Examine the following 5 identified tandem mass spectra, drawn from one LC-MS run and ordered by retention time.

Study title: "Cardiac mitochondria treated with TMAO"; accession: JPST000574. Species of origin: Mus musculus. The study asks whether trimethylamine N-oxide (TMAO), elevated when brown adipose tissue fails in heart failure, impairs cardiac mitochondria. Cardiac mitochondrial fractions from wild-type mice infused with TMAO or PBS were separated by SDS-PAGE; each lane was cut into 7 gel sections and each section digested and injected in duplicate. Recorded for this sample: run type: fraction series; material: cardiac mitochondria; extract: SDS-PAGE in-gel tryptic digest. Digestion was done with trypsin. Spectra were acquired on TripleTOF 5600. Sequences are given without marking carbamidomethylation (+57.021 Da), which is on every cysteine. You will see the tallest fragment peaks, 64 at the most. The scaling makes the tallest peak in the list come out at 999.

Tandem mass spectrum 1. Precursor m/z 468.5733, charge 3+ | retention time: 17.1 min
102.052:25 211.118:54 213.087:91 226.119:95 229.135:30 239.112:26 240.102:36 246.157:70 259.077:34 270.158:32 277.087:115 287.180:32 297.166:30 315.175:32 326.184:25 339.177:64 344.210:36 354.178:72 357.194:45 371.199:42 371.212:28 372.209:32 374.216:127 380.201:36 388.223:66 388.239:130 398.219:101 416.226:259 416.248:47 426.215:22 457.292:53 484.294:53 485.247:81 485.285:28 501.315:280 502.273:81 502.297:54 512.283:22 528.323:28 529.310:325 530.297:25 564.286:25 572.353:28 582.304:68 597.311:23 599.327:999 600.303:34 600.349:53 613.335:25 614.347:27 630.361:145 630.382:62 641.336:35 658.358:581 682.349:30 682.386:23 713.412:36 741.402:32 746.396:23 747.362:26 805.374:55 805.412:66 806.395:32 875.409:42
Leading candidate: RASTIEM[Oxidation]PQQAR (almost certain, 99%)
Peak labels: b2-NH3+ 211.118; internal PQ 226.119; y2+ 246.157; internal EM[Oxidation]-H2O 259.077; internal EM[Oxidation] 277.087; a3+ 287.180; b3-H2O+ 297.166; b3+ 315.175; internal PQQ 354.178; y3-NH3+ 357.194; y3+ 374.216; b4-H2O+ 398.219; b4+ 416.226; y4-NH3+ 485.247; a5+ 501.315; y4+ 502.273; b5-NH3+ 512.283; b5+ 529.310; y5-NH3+ 582.304; y5+ 599.327; a6+ 630.361; b6-NH3+ 641.336; b6+ 658.358; y7+ 875.409

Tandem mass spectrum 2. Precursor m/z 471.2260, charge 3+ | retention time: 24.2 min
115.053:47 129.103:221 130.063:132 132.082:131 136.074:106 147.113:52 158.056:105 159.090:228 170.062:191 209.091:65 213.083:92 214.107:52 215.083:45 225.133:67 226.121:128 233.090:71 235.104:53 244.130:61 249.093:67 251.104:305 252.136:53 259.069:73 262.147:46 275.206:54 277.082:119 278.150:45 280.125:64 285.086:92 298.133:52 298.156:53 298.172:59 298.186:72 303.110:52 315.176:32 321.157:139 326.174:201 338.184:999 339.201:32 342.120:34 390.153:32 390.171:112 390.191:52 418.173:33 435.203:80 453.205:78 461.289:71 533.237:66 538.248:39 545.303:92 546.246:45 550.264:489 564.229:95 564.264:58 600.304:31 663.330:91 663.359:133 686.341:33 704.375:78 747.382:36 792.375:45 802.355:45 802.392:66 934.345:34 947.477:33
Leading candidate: WDYDKNEWKK (highly likely, 90%)
Peak labels: y1-H2O+ 129.103; immonium Y 136.074; y1+ 147.113; immonium W 159.090; y2+ 275.206; y3+ 461.289; y5+ 704.375

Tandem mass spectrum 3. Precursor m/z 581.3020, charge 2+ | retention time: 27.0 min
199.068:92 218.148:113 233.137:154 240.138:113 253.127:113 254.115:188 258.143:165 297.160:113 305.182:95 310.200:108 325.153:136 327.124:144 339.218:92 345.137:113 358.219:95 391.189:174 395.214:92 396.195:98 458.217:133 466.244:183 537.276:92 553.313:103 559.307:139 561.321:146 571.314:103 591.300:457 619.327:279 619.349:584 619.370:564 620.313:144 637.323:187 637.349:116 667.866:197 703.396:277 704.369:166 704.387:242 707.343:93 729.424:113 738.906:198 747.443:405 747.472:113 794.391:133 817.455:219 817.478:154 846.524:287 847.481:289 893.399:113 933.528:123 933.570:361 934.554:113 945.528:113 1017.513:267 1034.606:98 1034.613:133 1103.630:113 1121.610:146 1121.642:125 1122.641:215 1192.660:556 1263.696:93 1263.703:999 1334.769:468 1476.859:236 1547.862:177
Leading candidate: DTQLITVDEK (highly likely, 90%)
Peak labels: b2-H2O+ 199.068; y2-H2O+ 258.143; b3-H2O+ 327.124; b3+ 345.137; y3+ 391.189; b4+ 458.217; b5+ 571.314; y5+ 591.300; y6+ 704.387; y7+ 817.478; y8+ 945.528

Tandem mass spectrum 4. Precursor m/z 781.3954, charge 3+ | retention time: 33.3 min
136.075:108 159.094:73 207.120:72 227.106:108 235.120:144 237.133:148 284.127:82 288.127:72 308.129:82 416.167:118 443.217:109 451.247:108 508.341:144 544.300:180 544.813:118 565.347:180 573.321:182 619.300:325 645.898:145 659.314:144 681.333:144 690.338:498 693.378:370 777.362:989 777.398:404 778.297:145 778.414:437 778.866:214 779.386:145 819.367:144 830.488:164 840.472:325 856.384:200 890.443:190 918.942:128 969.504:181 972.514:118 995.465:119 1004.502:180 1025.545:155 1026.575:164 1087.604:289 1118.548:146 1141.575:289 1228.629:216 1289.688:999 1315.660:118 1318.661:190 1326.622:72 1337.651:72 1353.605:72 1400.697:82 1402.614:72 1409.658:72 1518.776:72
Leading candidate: YAFGQEKTVSLNNLSADEVTR (highly likely, 90%)
Peak labels: immonium Y 136.075; y5+ 619.300; y6+ 690.338; y7+ 777.362; y8+ 890.443; y9+ 1004.502; y10+ 1118.548; y12+ 1318.661; y13-NH3+ 1400.697; y14+ 1518.776

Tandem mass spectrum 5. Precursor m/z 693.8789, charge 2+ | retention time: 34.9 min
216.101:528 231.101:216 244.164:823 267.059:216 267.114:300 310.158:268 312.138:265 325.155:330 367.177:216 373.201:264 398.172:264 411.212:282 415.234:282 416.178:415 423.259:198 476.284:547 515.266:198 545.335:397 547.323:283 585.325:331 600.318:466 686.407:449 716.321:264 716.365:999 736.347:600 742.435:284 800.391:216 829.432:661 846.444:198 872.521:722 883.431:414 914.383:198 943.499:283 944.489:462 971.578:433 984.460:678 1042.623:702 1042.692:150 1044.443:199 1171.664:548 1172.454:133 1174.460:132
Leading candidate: NTEAVDLVTSLPK (almost certain, 99%)
Peak labels: b2+ 216.101; y2+ 244.164; b4-H2O+ 398.172; b4+ 416.178; y5+ 545.335; y8+ 872.521; b9+ 943.499; y9+ 971.578; y10+ 1042.623; y11+ 1171.664